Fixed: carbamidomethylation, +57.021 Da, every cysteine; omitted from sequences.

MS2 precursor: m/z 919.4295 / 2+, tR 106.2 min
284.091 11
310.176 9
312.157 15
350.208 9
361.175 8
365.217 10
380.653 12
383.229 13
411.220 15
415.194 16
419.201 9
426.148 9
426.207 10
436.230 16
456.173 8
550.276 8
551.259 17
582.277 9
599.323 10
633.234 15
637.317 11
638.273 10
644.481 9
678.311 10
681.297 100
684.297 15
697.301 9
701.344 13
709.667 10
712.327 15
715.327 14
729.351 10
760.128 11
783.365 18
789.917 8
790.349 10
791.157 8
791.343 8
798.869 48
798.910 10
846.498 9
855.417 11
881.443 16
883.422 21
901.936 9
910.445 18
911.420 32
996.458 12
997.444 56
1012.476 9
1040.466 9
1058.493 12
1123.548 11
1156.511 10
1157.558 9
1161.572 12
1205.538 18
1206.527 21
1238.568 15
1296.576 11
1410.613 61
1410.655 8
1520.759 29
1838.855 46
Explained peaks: 312.157 b3-H2O, 411.220 b4-H2O, 419.201 y4-NH3, 436.230 y4, 550.276 y5, 701.344 a7, 712.327 b7-NH3, 729.351 b7, 881.443 y8, 910.445 parent-H2O^2+, 996.458 y9, 1058.493 b10, 1157.558 b11, 1238.568 y11
ID: ELSVNGELDTVMNGGFR (90%)
Monoisotopic mass: 1836.8676 Da | Mass error: -12.6 ppm | Matched intensity: 18% | Cleavages seen: 8 of 16 | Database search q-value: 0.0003 | Measured neutral mass: 1836.844 Da | Residues whose order the peaks leave open: E1-G6, G14-R17

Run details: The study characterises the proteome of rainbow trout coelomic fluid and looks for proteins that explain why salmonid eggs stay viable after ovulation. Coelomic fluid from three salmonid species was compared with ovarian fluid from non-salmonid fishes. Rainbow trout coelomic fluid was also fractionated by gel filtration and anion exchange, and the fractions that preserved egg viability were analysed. Proteolysis: trypsin. The spectra were recorded on timsTOF Pro.